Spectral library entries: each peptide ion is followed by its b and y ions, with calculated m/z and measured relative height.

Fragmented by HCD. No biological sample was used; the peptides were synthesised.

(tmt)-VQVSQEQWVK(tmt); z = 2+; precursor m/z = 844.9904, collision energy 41
329.239 <100> b1;
376.276 <72> y1;
457.297 <76> b2;
475.344 <23> y2;
556.366 <24> b3;
643.398 <17> b4;
661.423 <21> y3;
771.456 <12> b5;
789.482 <8> y4;
900.499 <18> b6;
918.525 <8> y5;
1028.557 <16> b7;
1133.615 <8> y7

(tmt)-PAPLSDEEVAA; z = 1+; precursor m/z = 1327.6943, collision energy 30
398.260 <42> b2;
495.313 <5> b3;
608.397 <39> b4;
695.429 <17> b5;
810.456 <84> b6;
930.441 <7> y9;
939.498 <37> b7;
1068.541 <100> b8;
1167.609 <67> b9;
1238.647 <46> b10

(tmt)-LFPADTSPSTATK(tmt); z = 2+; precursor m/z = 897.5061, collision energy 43
343.254 <100> b1;
376.276 <25> y1;
477.323 <20> y2;
490.323 <41> b2;
548.361 <13> y3;
587.375 <3> b3;
649.408 <8> y4;
658.413 <4> b4;
736.440 <4> y5;
773.440 <14> b5;
833.493 <23> y6;
874.487 <3> b6;
920.525 <6> y7;
961.519 <3> b7;
1021.573 <6> y8;
1136.600 <2> y9;
1207.637 <1> y10;
1304.690 <4> y11

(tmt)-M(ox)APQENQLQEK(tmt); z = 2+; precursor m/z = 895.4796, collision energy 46
376.276 <100> y1;
377.206 <66> b1;
448.243 <19> b2;
505.318 <55> y2;
633.377 <46> y3;
673.354 <3> b4;
746.461 <26> y4;
802.397 <1> b5;
874.520 <7> y5;
916.440 <1> b6;
988.562 <8> y6;
1117.605 <4> y7;
1245.664 <1> y8;
1342.716 <4> y9;
1413.754 <1> y10

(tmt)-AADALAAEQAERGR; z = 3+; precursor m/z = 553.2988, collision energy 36
175.119 <15> y1;
194.624 <42> y3++;
232.140 <15> y2;
294.664 <4> y5++;
301.207 <12> b1;
358.694 <55> y6++;
388.242 <7> y3;
458.733 <12> y8++;
487.271 <58> b3;
494.252 <9> y9++;
517.284 <7> y4;
550.794 <5> y10++;
558.308 <100> b4;
586.313 <80> y11++;
588.321 <11> y5;
643.826 <9> y12++;
671.393 <73> b5;
679.345 <24> y13++;
713.878 <9> b12++;
716.380 <8> y6;
742.430 <53> b6;
813.467 <21> b7;
845.422 <6> y7;
916.460 <9> y8;
942.509 <19> b8;
987.497 <7> y9;
1270.648 <7> b11

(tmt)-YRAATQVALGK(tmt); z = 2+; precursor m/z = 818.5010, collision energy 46
376.276 <100> y1;
393.234 <40> b1;
433.297 <62> y2;
460.761 <23> b6++;
546.381 <29> y3;
549.335 <32> b2;
617.418 <35> y4;
620.372 <9> b3;
691.409 <10> b4;
716.487 <11> y5;
792.457 <24> b5;
920.515 <15> b6

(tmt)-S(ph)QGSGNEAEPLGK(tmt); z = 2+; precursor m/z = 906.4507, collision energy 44
376.276 <38> y1;
397.169 <14> b1;
433.297 <77> y2;
546.381 <14> y3;
582.249 <2> b3;
643.434 <100> y4;
772.477 <9> y5;
840.345 <2> b6;
843.514 <5> y6;
969.388 <2> b7;
972.556 <2> y7

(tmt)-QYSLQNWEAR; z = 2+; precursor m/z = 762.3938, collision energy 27
175.119 <46> y1;
246.156 <100> y2;
358.229 <73> b1;
375.199 <7> y3;
521.292 <35> b2;
561.278 <12> y4;
608.324 <27> b3;
675.321 <12> y5;
721.408 <28> b4;
803.379 <17> y6;
849.467 <41> b5;
916.464 <16> y7;
963.510 <52> b6;
1003.496 <45> y8;
1149.589 <27> b7;
1166.559 <80> y9;
1278.632 <64> b8;
1349.669 <26> b9